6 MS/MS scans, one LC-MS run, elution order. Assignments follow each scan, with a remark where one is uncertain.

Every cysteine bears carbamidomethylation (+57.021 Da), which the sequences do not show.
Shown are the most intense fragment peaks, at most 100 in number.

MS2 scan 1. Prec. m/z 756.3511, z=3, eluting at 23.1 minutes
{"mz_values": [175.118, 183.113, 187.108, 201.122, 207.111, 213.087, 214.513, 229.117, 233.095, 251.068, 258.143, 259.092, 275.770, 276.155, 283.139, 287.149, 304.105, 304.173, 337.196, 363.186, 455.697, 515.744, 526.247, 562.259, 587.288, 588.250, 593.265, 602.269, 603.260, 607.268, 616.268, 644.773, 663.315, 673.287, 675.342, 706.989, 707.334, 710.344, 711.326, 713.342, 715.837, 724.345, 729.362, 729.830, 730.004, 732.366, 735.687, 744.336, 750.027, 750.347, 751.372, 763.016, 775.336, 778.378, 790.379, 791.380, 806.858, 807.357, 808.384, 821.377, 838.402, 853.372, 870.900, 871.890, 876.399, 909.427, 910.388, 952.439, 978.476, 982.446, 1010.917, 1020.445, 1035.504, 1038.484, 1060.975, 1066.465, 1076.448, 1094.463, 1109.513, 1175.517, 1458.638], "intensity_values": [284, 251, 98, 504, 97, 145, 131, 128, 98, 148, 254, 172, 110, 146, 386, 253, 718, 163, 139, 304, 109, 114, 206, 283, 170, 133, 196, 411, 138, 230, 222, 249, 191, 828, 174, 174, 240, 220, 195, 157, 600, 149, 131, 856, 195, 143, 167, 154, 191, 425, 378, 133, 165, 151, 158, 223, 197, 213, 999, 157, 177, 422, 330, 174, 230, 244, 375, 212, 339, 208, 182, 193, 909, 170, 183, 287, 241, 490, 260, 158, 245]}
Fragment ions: y7 (808.38) | y10 (1035.50) | b13^2 (729.83) | b12^2 (673.29) | b9 (1094.46) | prec-17^3 (750.35) | b6 (853.37) | internal PGQ (283.14) | b7 (910.39) | y9 (978.48) | b16^2 (870.90) | y3 (363.19) | a9 (1066.47) | y2-18 (258.14) | b2-17 (287.15) | b11^2 (644.77) | b13 (1458.64) | b9-18 (1076.45) | y14^2 (707.33) | b10-18^2 (607.27) | y7-18+i (791.38) | b10^2 (616.27) | b15^2+i (807.36) | b17^2 (952.44) | y4 (526.25) | b15^2 (806.86) | y6 (711.33) | prec-18^3 (750.03) | y19^3 (706.99) | b2 (304.17) | y7-18 (790.38) | y2 (276.16) | b7^2 (455.70)
Ranked matches:
* FRYPCEGPSHGGLPGQYSEK as its M+1 isotope (confidence 99%)
Molecular formula: C100H144N28O31S
Calculated mass: 2265.0273 Da

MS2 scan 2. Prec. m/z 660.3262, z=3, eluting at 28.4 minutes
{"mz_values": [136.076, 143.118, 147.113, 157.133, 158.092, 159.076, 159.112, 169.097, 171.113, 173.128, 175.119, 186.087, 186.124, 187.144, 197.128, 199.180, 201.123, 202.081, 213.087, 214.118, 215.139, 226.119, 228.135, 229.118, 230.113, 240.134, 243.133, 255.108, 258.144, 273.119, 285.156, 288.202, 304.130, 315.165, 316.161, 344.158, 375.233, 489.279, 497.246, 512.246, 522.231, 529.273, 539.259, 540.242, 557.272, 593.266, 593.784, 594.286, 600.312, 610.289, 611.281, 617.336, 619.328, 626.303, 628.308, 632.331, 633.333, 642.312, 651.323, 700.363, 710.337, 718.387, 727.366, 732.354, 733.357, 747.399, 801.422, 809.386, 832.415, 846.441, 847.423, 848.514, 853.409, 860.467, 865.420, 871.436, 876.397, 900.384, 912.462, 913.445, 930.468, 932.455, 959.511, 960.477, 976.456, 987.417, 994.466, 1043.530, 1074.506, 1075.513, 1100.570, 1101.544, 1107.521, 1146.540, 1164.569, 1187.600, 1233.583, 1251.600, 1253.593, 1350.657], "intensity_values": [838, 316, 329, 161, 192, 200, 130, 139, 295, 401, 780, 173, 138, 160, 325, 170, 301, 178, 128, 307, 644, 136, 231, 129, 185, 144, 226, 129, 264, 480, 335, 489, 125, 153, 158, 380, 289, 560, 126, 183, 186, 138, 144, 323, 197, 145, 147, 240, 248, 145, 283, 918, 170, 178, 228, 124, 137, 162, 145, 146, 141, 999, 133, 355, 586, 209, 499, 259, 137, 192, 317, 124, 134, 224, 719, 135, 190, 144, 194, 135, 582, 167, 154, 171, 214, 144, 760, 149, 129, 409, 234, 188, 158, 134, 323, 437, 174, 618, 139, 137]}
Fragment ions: y6 (718.39) | y5 (617.34) | y1 (175.12) | y8 (994.47) | y7 (865.42) | internal LE-28 (215.14) | y11 (1251.60) | y8-64 (930.47) | y4 (489.28) | y7-64 (801.42) | y2 (288.20) | b3 (273.12) | y11-64 (1187.60) | internal SL-28 (173.13) | b4 (344.16) | internal AGGV (285.16) | b7-17 (540.24) | y10 (1164.57) | y7-18 (847.42) | internal VA-28 (143.12) | internal GGV (214.12) | internal SL (201.12) | internal VA (171.11) | y3 (375.23) | b8-17 (611.28) | internal AVS (258.14) | y16-17^2 (809.39) | y5-17 (600.31) | y10-64 (1100.57) | internal GVA (228.14) | b8 (628.31) | internal LE (243.13) | y8-18 (976.46) | b2 (159.08) | b7 (557.27) | y1-17 (158.09) | internal TQ (230.11) | internal SN (202.08) | y11^2 (626.30) | y11-18 (1233.58) | internal NA (186.09) | a4 (316.16) | internal NSL (315.17) | y6-18 (700.36) | b8-18 (610.29) | internal AVS-18 (240.13) | b7-18 (539.26) | b9-17 (710.34) | a7 (529.27) | y12 (1350.66) | b11 (871.44) | b11-18 (853.41) | y10-18 (1146.54) | b9 (727.37) | b3-18 (255.11)
Ranked matches:
* ASNAGGVAVSGLEM(ox)TQNSLR as its M+1 isotope (confidence 99%)
Molecular formula: C79H136N26O31S
Calculated mass: 1976.9586 Da

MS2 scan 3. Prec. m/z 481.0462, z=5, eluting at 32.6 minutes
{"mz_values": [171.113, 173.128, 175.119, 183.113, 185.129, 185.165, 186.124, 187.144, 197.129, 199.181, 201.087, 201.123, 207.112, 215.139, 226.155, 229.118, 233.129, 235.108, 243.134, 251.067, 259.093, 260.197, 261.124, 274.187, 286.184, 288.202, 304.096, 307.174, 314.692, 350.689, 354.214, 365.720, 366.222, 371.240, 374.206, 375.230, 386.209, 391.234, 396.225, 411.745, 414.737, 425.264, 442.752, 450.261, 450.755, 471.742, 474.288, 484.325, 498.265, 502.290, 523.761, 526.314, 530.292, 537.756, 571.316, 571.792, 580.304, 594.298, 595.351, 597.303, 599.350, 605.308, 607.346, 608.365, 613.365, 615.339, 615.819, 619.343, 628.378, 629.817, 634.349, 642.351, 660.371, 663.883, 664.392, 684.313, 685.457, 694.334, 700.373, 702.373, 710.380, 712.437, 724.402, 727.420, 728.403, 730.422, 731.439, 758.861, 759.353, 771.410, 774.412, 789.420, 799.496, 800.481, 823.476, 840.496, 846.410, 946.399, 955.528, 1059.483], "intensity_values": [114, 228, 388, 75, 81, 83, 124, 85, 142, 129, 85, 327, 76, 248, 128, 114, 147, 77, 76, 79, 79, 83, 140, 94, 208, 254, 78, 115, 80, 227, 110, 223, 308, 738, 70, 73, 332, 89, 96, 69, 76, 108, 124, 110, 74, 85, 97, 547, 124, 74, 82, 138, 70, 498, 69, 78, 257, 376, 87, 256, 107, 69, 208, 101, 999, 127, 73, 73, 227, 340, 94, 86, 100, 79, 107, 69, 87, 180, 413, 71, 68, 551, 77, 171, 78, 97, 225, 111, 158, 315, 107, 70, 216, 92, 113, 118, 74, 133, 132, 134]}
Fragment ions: b9^2 (537.76) | y6 (700.37) | y1 (175.12) | b10^2 (594.30) | b11^2 (629.82) | y7^2 (386.21) | y7 (771.41) | y2 (288.20) | y6^2 (350.69) | b12^2 (694.33) | y4 (526.31) | y9-18^2 (498.27) | y8^2 (442.75) | y5^2 (307.17) | b13^2 (758.86) | y3 (425.26) | y10^2 (571.79)
Ranked matches:
* KSLESERDELAEELASSTHLR as its M+1 isotope (confidence 99%)
Molecular formula: C99H166N30O39
Calculated mass: 2399.1928 Da

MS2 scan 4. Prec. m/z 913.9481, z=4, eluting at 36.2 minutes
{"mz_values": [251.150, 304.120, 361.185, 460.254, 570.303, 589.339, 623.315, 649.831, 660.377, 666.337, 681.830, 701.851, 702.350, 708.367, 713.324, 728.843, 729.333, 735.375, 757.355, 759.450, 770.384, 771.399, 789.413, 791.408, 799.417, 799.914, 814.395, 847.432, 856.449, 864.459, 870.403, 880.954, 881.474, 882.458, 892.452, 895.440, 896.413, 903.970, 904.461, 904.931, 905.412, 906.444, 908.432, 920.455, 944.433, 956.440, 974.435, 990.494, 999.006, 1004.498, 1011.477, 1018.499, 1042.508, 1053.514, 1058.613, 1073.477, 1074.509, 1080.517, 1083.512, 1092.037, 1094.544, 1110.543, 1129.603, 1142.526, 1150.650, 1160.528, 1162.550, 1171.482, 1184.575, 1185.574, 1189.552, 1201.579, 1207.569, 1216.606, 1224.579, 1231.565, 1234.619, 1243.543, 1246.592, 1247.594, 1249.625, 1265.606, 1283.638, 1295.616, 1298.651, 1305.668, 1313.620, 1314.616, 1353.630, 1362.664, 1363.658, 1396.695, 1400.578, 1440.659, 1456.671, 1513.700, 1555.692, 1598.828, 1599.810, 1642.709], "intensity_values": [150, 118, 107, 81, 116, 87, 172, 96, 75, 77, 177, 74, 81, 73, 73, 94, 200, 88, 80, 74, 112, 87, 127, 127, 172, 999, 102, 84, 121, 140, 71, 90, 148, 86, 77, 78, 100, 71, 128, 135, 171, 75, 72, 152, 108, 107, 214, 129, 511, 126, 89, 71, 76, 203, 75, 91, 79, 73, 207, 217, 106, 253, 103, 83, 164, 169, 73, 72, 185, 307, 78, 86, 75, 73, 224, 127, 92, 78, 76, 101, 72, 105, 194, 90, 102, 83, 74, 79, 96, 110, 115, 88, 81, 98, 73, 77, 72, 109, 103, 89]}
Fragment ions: y18^2 (999.01) | b12+i (1185.57) | y20^2 (1092.04) | b10 (974.44) | y20-17^2 (1083.51) | b7 (729.33) | b13 (1283.64) | b12 (1184.58) | y18-17^2 (990.49) | y5 (570.30) | b10-18 (956.44) | y22^2 (1234.62) | b14^2 (735.38) | y18^3 (666.34)
Ranked matches:
* SGAHVNYSTGPIVWGEPGTNGQHAFYQLIHQGTK as its M+1 isotope (confidence 60%)
* another sequence or form (confidence 40%)

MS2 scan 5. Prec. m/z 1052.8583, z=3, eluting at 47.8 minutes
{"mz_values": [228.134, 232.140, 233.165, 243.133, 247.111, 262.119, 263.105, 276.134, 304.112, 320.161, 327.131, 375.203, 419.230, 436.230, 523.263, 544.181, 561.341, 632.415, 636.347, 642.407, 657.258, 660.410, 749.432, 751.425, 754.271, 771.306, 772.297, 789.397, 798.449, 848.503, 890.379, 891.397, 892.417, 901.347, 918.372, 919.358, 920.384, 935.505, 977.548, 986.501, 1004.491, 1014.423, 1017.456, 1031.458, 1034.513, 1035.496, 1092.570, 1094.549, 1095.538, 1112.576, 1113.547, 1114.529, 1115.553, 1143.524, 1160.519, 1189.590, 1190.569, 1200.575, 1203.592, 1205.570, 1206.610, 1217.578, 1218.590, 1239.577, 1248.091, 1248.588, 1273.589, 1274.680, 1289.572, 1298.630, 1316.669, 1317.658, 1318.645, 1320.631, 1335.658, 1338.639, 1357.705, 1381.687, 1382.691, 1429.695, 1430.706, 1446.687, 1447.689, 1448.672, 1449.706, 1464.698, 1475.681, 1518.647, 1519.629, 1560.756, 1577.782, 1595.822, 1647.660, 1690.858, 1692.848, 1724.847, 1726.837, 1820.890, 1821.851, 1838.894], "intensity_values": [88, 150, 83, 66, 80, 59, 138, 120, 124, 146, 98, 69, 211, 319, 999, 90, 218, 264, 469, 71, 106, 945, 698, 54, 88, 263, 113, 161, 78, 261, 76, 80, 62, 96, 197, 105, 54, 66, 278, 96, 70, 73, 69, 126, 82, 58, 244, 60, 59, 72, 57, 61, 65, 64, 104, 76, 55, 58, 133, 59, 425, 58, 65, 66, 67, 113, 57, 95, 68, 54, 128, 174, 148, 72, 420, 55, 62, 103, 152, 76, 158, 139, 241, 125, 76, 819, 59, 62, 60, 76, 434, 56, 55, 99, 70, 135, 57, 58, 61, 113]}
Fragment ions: y5 (523.26) | b6 (660.41) | y13 (1464.70) | y7 (749.43) | y6 (636.35) | b14 (1577.78) | y11 (1206.61) | y12 (1335.66) | y4 (436.23) | y9 (977.55) | a6 (632.42) | y8 (848.50) | y10 (1092.57) | y13-17 (1447.69) | b5 (561.34) | internal TAFV (419.23) | y12-18 (1317.66) | b14^2 (789.40) | b13 (1430.71) | y2 (232.14) | y12-17 (1318.65) | internal TAF (320.16) | y13-18 (1446.69) | y15 (1724.85) | b11 (1203.59) | b12 (1316.67) | y26-17^2 (1448.67) | y22^2+i (1248.59) | y16 (1838.89) | b15 (1690.86) | internal PND (327.13) | internal PNDGC (544.18) | internal LN (228.13) | b14-17 (1560.76) | y11-17 (1189.59) | internal LNF (375.20) | y22^2 (1248.09) | y22-17^2 (1239.58) | internal IE (243.13) | y16-17 (1821.85) | internal NF (262.12) | y16-18 (1820.89)
Ranked matches:
* KITAFVPNDGCLNFIEENDEVLISGFGR as its M+2 isotope (confidence 99%)
Molecular formula: C140H216N36O45S
Calculated mass: 3153.5441 Da

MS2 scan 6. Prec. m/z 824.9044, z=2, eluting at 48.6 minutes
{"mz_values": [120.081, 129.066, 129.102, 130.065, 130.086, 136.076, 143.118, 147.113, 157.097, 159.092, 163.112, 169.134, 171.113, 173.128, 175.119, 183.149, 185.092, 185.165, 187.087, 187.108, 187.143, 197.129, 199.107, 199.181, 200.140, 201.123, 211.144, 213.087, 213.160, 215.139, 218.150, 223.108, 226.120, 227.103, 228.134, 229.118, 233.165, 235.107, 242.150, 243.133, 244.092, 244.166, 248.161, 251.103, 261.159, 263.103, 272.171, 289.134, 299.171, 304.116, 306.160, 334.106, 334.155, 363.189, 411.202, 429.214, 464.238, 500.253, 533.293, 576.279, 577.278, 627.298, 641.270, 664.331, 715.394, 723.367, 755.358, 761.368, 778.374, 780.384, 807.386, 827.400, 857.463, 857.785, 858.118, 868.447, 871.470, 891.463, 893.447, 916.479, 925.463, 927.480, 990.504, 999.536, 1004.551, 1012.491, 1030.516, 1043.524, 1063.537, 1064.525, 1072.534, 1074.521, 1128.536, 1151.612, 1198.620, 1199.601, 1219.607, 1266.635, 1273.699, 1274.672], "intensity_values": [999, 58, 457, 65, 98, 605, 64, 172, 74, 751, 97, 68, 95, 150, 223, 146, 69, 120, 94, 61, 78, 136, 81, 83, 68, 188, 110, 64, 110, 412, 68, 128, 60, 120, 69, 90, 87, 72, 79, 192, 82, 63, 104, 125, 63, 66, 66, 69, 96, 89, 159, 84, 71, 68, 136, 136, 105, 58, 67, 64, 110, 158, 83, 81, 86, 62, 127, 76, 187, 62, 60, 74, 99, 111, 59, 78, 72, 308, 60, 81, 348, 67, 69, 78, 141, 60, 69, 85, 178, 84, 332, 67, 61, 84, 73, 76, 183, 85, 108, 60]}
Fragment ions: imm F (120.08) | imm W (159.09) | imm Y (136.08) | y1-18 (129.10) | a2 (215.14) | y8 (925.46) | y9 (1072.53) | b2 (243.13) | y10 (1219.61) | y1 (147.11) | internal WF-28 (306.16) | y5 (627.30) | b3-18 (411.20) | b3 (429.21) | y6 (755.36) | b4+i (577.28) | y4 (464.24) | y2 (248.16) | y1-17 (130.09) | internal GLQ (299.17) | internal GL (171.11) | internal LQ (242.15) | y7 (868.45) | internal WF (334.16) | y3 (363.19) | internal GL-28 (143.12) | b4 (576.28) | b6 (780.38) | b7 (893.45)
Ranked matches:
* EIWFFGLQYTDTK as its M+1 isotope (confidence 99%)
Molecular formula: C80H110N16O22
Calculated mass: 1646.7981 Da
Source protein: FERM domain-containing protein (PMEA_00008696, A0AAU9WPV4)

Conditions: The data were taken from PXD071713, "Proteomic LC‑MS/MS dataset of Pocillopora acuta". The sample comes from Pocillopora acuta. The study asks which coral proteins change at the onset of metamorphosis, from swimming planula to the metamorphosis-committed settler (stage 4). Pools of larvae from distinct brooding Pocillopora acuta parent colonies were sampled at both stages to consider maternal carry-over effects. Conditions of this sample: material: whole larvae (pool of 10); time: stage 4 settler. Digestion: trypsin. MS instrument: Q Exactive HF | fragmentation: HCD.